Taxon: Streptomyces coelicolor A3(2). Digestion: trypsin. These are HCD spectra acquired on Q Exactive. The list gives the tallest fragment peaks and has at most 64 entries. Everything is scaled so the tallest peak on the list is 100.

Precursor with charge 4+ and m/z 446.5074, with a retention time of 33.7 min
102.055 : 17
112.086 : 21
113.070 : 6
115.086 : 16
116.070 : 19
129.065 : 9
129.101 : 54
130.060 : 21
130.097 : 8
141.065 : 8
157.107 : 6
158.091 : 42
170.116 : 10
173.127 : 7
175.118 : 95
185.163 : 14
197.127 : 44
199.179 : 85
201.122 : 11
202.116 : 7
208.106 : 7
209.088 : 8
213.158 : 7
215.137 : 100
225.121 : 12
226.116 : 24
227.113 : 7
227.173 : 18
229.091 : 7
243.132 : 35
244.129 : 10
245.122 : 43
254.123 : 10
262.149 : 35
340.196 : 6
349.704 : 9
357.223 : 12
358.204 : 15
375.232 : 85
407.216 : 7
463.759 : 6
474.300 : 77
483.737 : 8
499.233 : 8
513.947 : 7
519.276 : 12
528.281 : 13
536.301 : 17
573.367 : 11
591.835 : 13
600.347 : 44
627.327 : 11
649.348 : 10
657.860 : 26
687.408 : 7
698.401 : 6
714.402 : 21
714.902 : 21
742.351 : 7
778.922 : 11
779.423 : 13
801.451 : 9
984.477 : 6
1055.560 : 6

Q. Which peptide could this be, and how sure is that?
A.
1. IIELDKNRNNVVLSR (confidence 99%)

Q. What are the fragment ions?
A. internal IE-CO at 215.137 | y(1) at 175.118 | a(2) at 199.179 | y(3) at 375.232 | y(4) at 474.300 | y(10)²⁺ at 600.347 | y(2)-NH3 at 245.122 | y(1)-NH3 at 158.091 | y(2) at 262.149 | internal IE at 243.132 | y(11)²⁺ at 657.860 | immonium R-NH3 at 112.086 | y(12)²⁺ isotope at 714.902 | y(12)²⁺ at 714.402 | b(2) at 227.173 | immonium E at 102.055 | y(9)²⁺ at 536.301 | y(3)-NH3 at 358.204 | internal VL-CO at 185.163 | y(13)²⁺ isotope at 779.423 | y(10)-NH3²⁺ at 591.835 | internal IE-H2O at 225.121 | y(3)-H2O at 357.223 | internal LS at 201.122 | y(13)²⁺ at 778.922 | y(5) at 573.367 | internal DK at 244.129 | y(11)-NH3²⁺ at 649.348 | y(7) at 801.451 | internal NRNN at 499.233 | internal VL at 213.158 | internal LS-CO at 173.127 | internal NN at 229.091 | y(6) at 687.408 | y(1)-H2O at 157.107

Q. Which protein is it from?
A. Small ribosomal subunit protein bS1 (rpsA, Q9S2K5), residues 176 to 190.

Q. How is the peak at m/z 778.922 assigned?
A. m/z 778.922 is assigned as y(13)²⁺, that is, the last 13 residues (ELDKNRNNVVLSR), charge 2+.